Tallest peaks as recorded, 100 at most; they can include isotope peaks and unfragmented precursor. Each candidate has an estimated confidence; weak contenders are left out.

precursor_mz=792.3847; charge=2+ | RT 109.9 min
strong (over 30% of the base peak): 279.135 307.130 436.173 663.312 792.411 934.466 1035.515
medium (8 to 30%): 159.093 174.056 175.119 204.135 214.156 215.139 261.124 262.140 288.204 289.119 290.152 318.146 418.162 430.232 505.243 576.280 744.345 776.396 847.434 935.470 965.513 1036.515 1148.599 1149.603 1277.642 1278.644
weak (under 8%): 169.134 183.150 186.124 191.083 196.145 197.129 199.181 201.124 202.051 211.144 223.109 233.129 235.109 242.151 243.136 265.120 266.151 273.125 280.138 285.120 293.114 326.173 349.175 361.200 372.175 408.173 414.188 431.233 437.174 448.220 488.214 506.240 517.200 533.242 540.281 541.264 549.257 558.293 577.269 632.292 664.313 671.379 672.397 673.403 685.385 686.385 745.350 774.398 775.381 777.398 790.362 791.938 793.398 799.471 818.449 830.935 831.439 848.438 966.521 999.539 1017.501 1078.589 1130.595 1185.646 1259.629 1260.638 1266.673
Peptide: (ac)-TYELTSAISAGWDK
Estimated confidence: moderate
Measured neutral mass: 1582.755 Da
Labelled peaks: Imm-W at 159.093, internal LT-H2O at 197.129, internal IS at 201.124, internal LT at 215.139, internal EL at 243.136, y2 at 262.140, internal YE-CO at 265.120, a2 at 279.135, a2 iso1 at 280.138, b2-H2O at 289.119, internal YE at 293.114, b2 at 307.130, a3 at 408.173, b3-H2O at 418.162, b3 at 436.173, b3 iso1 at 437.174, y3 at 448.220, y4-NH3 at 488.214, y4 at 505.243, b4 at 549.257, y5 at 576.280, b5-H2O at 632.292, y6 at 663.312, y6 iso1 at 664.313, y7 at 776.396, y7 iso1 at 777.398, b7-H2O at 790.362, y8 at 847.434, y8 iso1 at 848.438, y9 at 934.466, y9 iso1 at 935.470, y10-H2O at 1017.501, y10 at 1035.515, y10 iso1 at 1036.515, y11-H2O at 1130.595, y11 at 1148.599, y11 iso1 at 1149.603, y12-H2O at 1259.629, y12-H2O iso1 at 1260.638, y12 at 1277.642, y12 iso1 at 1278.644

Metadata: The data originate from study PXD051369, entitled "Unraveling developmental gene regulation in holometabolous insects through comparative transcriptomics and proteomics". Species: Bombyx mori. Peptides were generated by digestion with trypsin. Mass spectrometer Orbitrap Exploris 480, fragmentation HCD.